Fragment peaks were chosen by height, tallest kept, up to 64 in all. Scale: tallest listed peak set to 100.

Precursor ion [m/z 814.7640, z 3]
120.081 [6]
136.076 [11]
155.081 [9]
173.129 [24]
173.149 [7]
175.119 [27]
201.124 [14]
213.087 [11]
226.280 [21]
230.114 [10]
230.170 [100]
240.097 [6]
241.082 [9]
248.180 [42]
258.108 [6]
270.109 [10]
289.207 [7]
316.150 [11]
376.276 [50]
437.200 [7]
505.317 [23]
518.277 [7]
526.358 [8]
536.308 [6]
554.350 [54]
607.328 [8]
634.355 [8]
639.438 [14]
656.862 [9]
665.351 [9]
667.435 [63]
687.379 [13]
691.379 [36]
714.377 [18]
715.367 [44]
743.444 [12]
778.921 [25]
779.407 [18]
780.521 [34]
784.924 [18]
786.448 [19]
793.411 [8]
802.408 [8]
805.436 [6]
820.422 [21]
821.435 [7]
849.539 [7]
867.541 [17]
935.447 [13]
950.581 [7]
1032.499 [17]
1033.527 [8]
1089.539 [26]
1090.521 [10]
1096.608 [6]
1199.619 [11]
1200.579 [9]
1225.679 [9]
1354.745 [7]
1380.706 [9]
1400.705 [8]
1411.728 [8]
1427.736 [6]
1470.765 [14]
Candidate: (+229.16)-GPGLIISTQEQGPDEGEEK(+229.16) - 99%
Modified residues: a TMT 6/10/11-plex tag on the N-terminus and a TMT 6/10/11-plex tag on K19
Bond coverage: 13 of 18
Source protein: Amyloid beta precursor protein binding family B member 1 (APBB1, O00213)
Neutral mass: 2441.270 Da
Order not shown by the fragments: G1-L4, T8-E10
Annotated peaks:
- 230.170: tag ion
- 270.109: int GPD
- 376.276: y1
- 505.317: y2
- 554.350: b4
- 634.355: y3
- 639.438: a5
- 667.435: b5
- 691.379: y4
- 780.521: b6
- 802.408: y5-H2O
- 820.422: y5
- 849.539: b7-H2O
- 867.541: b7
- 935.447: y6
- 950.581: b8-H2O
- 1032.499: y7
- 1089.539: y8
- 1200.579: y9-NH3
- 1225.679: b10

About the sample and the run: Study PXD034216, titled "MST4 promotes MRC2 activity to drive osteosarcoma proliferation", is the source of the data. Source organism: Homo sapiens. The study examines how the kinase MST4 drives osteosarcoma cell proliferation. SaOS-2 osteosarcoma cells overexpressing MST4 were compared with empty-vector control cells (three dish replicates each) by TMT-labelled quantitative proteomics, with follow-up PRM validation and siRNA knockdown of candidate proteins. Recorded for this sample: strain: SaOS-2; material: osteosarcoma cells; tmt mix: MST4 overexpression and empty vector control, three replicates each. Digest: trypsin. Setup: Orbitrap Fusion, HCD.